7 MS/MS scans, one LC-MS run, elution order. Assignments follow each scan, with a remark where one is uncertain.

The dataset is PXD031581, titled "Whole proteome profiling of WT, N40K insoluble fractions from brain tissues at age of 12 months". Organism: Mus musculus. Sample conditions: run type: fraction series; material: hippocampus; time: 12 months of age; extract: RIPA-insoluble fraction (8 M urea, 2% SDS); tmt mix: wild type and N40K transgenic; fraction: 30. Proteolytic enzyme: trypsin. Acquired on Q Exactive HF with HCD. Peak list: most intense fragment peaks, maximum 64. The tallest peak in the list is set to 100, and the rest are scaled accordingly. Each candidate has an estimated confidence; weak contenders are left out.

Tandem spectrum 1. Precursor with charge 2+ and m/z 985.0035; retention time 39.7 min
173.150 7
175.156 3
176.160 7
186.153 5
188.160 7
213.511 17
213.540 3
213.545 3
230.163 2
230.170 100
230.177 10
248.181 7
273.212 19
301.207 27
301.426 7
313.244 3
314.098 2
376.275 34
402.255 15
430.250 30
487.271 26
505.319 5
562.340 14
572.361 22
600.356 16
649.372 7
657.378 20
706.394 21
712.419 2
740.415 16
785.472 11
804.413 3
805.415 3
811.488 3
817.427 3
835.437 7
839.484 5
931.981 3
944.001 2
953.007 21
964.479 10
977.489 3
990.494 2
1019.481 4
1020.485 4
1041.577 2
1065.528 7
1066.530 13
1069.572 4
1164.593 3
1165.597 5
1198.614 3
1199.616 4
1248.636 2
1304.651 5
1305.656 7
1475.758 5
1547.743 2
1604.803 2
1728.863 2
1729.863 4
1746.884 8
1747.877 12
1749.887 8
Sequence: (tmt)-AEGLGM(ox)VTEEGSGEK(tmt) via the M+1 peak
Confidence: almost certain
Alternatives: none close
Marked peaks:
230.170 → whole tag
273.212 → a1
301.207 → b1
376.275 → y1
402.255 → a2
430.250 → b2
487.271 → b3
505.319 → y2
562.340 → y3
572.361 → a4
600.356 → b4
649.372 → y4
657.378 → b5
706.394 → y5
740.415 → b6-CH4SO
804.413 → b6
805.415 → b6 M+1
817.427 → y6-H2O
835.437 → y6
839.484 → b7-CH4SO
964.479 → y7
1065.528 → y8
1066.530 → y8 M+1
1069.572 → b9-CH4SO
1164.593 → y9
1165.597 → y9 M+1
1198.614 → b10-CH4SO
1199.616 → b10-CH4SO M+1
1304.651 → y11-CH4SO
1305.656 → y11-CH4SO M+1

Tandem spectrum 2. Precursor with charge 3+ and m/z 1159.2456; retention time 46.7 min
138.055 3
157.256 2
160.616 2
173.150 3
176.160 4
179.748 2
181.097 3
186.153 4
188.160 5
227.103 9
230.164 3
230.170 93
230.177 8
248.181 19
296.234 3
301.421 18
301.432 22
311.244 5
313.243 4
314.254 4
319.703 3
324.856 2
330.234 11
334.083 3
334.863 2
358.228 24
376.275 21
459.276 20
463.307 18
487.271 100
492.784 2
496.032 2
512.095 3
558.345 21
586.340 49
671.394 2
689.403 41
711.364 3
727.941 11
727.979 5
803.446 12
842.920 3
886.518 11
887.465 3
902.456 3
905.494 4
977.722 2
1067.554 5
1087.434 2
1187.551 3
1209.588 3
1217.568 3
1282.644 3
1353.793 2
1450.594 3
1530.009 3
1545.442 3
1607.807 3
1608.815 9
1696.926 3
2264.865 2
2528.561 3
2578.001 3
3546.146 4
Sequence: (tmt)-QEVPM(ox)C(cam)TDSESK(tmt)PEVSQYTNPESK(tmt) via the M+2 peak
Confidence: more likely than not
Alternatives: (tmt)-QEVP(ox)MC(cam)TDSESK(tmt)PEVSQYTNPESK(tmt) via the M+2 peak, less likely
The site of the modification is ambiguous.
Marked peaks (first sequence):
227.103 → internal PE
230.170 → whole tag
330.234 → a1
358.228 → b1
376.275 → y1
459.276 → a2
463.307 → y2
487.271 → b2
558.345 → a3
586.340 → b3
671.394 → y4-H2O
689.403 → y4
803.446 → y5
887.465 → y6-NH3
1067.554 → y7
1282.644 → y9
1607.807 → y12
1608.815 → y12 M+1

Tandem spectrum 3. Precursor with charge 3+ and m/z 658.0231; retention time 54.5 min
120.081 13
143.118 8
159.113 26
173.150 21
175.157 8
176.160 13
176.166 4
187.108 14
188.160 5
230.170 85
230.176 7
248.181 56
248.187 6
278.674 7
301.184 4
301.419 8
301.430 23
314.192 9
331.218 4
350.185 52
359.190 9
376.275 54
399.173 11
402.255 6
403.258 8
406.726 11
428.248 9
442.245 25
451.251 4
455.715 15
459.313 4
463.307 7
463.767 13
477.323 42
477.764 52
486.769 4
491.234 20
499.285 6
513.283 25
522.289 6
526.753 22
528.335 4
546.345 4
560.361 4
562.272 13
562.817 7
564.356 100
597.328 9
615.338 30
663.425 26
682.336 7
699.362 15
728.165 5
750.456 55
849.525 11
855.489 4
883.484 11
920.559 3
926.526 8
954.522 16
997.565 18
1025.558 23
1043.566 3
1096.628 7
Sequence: (tmt)-S(ph)REDLAAAVSVSTK(tmt)
Confidence: highly likely
Alternatives: none close
Marked peaks:
159.113 → internal VS-CO
187.108 → internal VS
230.170 → whole tag
350.185 → b4-H3PO4++
376.275 → y1
399.173 → b4++
406.726 → b5-H3PO4++
442.245 → b6-H3PO4++
455.715 → b5++
459.313 → y2-H2O
477.323 → y2
477.764 → b7-H3PO4++
491.234 → b6++
513.283 → b8-H3PO4++
526.753 → b7++
546.345 → y3-H2O
562.272 → b8++
562.817 → b9-H3PO4++
564.356 → y3
663.425 → y4
699.362 → b4-H3PO4
750.456 → y5
849.525 → y6
883.484 → b6-H3PO4
920.559 → y7
954.522 → b7-H3PO4
1025.558 → b8-H3PO4

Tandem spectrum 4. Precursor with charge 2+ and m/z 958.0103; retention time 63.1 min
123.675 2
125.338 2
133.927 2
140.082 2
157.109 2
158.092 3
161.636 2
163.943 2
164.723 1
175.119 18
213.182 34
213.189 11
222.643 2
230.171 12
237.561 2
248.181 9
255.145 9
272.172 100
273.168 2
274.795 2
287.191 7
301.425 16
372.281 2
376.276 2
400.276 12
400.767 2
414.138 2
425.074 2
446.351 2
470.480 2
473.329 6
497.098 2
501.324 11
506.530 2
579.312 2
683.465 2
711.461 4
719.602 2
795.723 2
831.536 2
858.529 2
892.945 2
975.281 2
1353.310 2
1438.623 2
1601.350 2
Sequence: (tmt)-GLTPLFHTAM(ox)VGGDPR via the M+1 peak
Confidence: highly likely
Alternatives: none close
Marked peaks:
157.109 → y1-H2O
158.092 → y1-NH3
175.119 → y1
230.171 → whole tag
255.145 → y2-NH3
272.172 → y2
287.191 → b1
372.281 → a2
400.276 → b2
473.329 → a3
501.324 → b3
683.465 → a5
711.461 → b5
858.529 → b6

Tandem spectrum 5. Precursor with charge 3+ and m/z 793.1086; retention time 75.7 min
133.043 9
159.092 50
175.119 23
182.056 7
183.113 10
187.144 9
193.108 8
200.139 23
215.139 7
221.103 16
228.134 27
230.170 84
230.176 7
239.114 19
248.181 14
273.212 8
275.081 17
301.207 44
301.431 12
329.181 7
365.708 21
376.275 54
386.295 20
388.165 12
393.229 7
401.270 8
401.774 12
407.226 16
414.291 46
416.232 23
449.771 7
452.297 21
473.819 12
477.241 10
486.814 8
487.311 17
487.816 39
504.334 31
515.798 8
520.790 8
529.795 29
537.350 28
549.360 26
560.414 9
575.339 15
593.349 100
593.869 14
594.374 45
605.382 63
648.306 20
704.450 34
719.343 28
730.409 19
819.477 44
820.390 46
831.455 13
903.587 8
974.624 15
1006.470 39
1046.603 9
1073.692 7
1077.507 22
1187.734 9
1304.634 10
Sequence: unassigned

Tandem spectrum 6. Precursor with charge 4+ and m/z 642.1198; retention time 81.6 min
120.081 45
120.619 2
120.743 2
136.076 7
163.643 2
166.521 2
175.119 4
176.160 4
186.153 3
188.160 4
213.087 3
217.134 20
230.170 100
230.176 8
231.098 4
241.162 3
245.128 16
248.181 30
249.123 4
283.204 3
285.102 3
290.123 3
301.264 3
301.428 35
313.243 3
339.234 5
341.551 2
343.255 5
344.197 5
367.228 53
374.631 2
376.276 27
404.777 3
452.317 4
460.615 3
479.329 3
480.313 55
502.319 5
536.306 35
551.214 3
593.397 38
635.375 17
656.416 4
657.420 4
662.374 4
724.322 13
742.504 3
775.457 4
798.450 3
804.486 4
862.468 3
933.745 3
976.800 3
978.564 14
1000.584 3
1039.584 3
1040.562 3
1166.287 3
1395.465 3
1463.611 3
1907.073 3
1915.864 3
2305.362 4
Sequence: (tmt)-HILFTEDSGK(tmt)PFVVC(cam)K(tmt) via the M+1 peak
Confidence: almost certain
Alternatives: none close
Marked peaks:
120.081 → imm F
213.087 → internal TE-H2O
217.134 → internal PF-CO
230.170 → whole tag
231.098 → internal TE
245.128 → internal PF
249.123 → internal FT
339.234 → a1
344.197 → internal PFV
367.228 → b1
376.276 → y1
452.317 → a2
480.313 → b2
502.319 → internal SGK(tmt)
536.306 → y2
593.397 → b3
635.375 → y3
862.468 → y11++
978.564 → y6

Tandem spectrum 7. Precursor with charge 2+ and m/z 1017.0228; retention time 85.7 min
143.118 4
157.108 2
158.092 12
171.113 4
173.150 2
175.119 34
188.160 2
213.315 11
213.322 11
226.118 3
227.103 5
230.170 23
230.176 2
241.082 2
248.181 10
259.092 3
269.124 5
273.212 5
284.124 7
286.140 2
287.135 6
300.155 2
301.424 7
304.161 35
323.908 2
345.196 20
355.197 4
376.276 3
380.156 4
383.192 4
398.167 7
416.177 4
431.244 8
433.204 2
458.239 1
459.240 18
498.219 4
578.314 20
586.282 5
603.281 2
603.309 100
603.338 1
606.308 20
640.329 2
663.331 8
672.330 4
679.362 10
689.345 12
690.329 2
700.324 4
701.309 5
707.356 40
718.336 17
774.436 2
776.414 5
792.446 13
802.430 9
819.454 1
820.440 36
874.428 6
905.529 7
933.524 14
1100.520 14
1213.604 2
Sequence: (tmt)-DNFTLIPEGVN(deam)GIEER
Confidence: almost certain
Alternatives: none close
Marked peaks:
143.118 → internal GI-CO
157.108 → y1-H2O
158.092 → y1-NH3
171.113 → internal GI
175.119 → y1
227.103 → internal PE
230.170 → whole tag
241.082 → internal EE-H2O
259.092 → internal EE
284.124 → internal PEG
286.140 → internal EGV
287.135 → y2-NH3
300.155 → internal GIE
304.161 → y2
345.196 → b1
383.192 → internal PEGV
416.177 → y3-NH3
431.244 → a2
433.204 → y3
459.240 → b2
498.219 → internal PEGVN(deam)
578.314 → a3
586.282 → y5-NH3
603.309 → y5
606.308 → b3
679.362 → a4
689.345 → b4-H2O
690.329 → b4-NH3
700.324 → y6-H2O
701.309 → y6-NH3
707.356 → b4
718.336 → y6
792.446 → a5
802.430 → b5-H2O
820.440 → b5
874.428 → y8
905.529 → a6
933.524 → b6
1100.520 → y10
1213.604 → y11